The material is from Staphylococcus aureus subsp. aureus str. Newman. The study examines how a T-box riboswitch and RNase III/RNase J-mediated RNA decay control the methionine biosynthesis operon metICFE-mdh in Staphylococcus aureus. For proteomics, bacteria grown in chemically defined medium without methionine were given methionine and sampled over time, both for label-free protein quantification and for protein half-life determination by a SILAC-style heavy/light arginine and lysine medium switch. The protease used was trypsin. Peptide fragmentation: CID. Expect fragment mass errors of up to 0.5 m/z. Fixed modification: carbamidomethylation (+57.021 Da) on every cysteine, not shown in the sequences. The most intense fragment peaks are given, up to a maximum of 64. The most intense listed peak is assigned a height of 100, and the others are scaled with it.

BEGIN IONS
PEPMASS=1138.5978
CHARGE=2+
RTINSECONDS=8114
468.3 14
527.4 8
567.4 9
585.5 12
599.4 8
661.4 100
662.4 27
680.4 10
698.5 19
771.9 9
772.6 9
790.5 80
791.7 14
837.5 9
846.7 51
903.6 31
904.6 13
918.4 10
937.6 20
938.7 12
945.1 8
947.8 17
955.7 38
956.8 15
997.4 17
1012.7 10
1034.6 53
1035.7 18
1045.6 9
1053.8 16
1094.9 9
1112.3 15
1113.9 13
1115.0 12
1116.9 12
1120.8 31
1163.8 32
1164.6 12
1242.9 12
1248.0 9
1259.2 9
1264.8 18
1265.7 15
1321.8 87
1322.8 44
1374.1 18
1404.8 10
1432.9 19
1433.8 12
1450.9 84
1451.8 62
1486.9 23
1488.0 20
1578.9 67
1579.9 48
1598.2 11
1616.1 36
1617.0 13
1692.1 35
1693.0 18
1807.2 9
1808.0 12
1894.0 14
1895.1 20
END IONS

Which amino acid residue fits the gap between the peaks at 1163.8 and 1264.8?
The gap comes to 101.0. The residue that fits is threonine (T), residue mass 101.0.

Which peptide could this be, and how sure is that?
{"GLLVSDIKEGTEMIEPFIER": "near certain, 99%"}

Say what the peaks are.
661.4 y5, 790.5 y6, 903.6 y7, 1034.6 y8, 1163.8 y9, 1264.8 y10, 1321.8 y11, 1450.9 y12, 1578.9 y13, 1692.1 y14, 846.7 y14++, 1807.2 y15, 1894.0 y16, 947.8 y16++, 997.4 y17++, 1053.8 y18++, 585.5 b6, 698.5 b7, 955.7 b9, 1012.7 b10, 1113.9 b11, 1242.9 b12, 1486.9 b14, 1616.1 b15, 772.6 y6-H2O, 1432.9 y12-H2O, 567.4 b6-H2O, 937.6 b9-H2O, 662.4 y5 M+1, 791.7 y6 M+1, 904.6 y7 M+1, 956.8 b9 M+1, 1035.7 y8 M+1, 1115.0 b11 M+1, 1164.6 y9 M+1, 1265.7 y10 M+1, 1322.8 y11 M+1, 1451.8 y12 M+1, 1488.0 b14 M+1, 1579.9 y13 M+1, 1617.0 b15 M+1, 1693.0 y14 M+1, 1808.0 y15 M+1